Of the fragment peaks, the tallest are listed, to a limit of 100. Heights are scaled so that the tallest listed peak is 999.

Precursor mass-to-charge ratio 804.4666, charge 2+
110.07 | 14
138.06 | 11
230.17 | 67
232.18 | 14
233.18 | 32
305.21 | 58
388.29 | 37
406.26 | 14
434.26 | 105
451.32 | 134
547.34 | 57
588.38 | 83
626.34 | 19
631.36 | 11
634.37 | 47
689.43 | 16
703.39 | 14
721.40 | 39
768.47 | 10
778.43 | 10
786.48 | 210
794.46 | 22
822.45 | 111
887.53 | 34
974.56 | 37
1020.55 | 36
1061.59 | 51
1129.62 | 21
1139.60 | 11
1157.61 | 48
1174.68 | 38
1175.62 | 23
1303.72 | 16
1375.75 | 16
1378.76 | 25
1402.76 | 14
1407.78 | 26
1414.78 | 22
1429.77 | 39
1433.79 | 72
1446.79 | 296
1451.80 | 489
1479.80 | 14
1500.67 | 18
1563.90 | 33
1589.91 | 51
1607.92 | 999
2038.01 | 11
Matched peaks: 451.32 = y1; 588.38 = y2; 689.43 = y3; 786.48 = y4; 887.53 = y5; 974.56 = y6; 1061.59 = y7; 1174.68 = y8; 434.26 = b1; 547.34 = b2; 634.37 = b3; 721.40 = b4; 822.45 = b5; 1020.55 = b7; 1157.61 = b8; 768.47 = y4-H2O; 703.39 = b4-H2O; 1139.60 = b8-H2O; 406.26 = a1; 794.46 = a5; 1129.62 = a8; 1607.92 = p; 110.07 = Imm-H; 305.21 = whole tag
First choice: (tmtpro)-ELSSTPTHK(tmtpro) [near certain]
Modified residues: a TMTpro tag on the N-terminus and a TMTpro tag on K9
Molecular formula: C58[13C]14H120N14[15N]4O22
Matched intensity: 62%
From protein: Myomesin-3 (MYOM3, A0A9F2N3M7)
Protein's organism: Python bivittatus
Observed mass: 1606.919 Da
Order not shown by the fragments: none

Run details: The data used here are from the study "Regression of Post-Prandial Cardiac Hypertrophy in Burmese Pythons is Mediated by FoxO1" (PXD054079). The sample comes from Python bivittatus. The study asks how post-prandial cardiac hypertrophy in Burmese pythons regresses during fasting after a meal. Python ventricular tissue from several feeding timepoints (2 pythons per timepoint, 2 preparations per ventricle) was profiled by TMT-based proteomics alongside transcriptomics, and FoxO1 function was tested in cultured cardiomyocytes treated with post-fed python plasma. Sample conditions: material: heart ventricle tissue; mixed: pooled feeding timepoints (TMT multiplex). The protein sample was treated with trypsin for digestion. Measured on Q Exactive HF-X. The software merged each recognised isotope cluster into one peak at charge 1.